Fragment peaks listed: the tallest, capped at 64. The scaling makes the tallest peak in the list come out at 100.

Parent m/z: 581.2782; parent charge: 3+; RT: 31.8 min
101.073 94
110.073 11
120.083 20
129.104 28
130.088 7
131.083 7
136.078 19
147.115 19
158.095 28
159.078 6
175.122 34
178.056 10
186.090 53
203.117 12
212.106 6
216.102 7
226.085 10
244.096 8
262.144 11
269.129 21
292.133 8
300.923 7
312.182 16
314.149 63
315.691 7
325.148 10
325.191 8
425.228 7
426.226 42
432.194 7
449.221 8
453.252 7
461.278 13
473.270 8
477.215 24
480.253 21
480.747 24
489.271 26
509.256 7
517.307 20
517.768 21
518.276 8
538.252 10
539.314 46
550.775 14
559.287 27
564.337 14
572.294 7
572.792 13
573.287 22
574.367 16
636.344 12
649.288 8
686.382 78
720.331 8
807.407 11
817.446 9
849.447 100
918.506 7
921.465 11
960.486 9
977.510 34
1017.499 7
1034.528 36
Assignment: KMM[+15.9949]NQATNGNFGGIDK, 55% / KM[+15.9949]MNQATNGNFGGIDK, 35%
Observed mass: 1740.813 Da
Peaks accounted for (top candidate):
147.115  y1+
262.144  y2+
489.271  y5+
636.344  y6+
807.407  y8+
649.288  b5+
325.148  b5++
720.331  b6+
129.104  y1-H2O+
130.088  y1-NH3+
101.073  immonium Q
120.083  immonium F

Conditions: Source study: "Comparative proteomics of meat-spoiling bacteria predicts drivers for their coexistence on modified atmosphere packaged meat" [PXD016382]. Recorded for this sample: material: bacterial cells; medium: meat simulation medium; time: exponential growth phase. Enzyme used for proteolysis: trypsin. Run on Q Exactive HF-X, fragmented with HCD.